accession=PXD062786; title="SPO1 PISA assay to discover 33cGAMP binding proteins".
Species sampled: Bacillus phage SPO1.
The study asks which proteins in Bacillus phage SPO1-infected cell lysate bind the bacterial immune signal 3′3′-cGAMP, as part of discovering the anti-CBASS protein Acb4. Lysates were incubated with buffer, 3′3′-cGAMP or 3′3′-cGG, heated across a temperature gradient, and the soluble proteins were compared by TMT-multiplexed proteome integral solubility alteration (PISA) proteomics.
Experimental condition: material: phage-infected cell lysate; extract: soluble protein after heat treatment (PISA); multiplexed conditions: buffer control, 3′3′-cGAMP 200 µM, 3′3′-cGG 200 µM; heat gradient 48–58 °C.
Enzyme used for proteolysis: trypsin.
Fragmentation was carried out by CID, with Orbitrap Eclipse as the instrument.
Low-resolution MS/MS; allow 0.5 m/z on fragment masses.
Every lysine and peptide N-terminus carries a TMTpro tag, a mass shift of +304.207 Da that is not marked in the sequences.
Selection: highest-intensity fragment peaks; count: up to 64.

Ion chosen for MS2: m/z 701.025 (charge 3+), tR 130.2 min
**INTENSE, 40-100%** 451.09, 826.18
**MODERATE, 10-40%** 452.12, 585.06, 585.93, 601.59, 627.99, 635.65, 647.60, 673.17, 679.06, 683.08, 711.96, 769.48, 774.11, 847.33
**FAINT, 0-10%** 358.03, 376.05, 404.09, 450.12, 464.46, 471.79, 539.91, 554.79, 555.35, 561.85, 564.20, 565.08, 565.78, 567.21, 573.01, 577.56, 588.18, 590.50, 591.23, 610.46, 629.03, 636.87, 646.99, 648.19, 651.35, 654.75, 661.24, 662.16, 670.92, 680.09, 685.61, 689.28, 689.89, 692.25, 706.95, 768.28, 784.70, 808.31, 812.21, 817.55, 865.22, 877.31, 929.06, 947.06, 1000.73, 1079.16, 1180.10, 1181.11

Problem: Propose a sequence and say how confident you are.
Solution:
1. M(ox)GYTYDEIEDLK - 99%

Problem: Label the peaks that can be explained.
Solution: {"y1": 451.09, "y2": 564.20, "b7(2+)": 590.50, "b8(2+)": 647.60, "y3-H2O": 661.24, "b9(2+)": 711.96, "b10(2+)": 769.48, "y4": 808.31, "b11(2+)": 826.18}

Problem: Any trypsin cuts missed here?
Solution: The peptide contains none.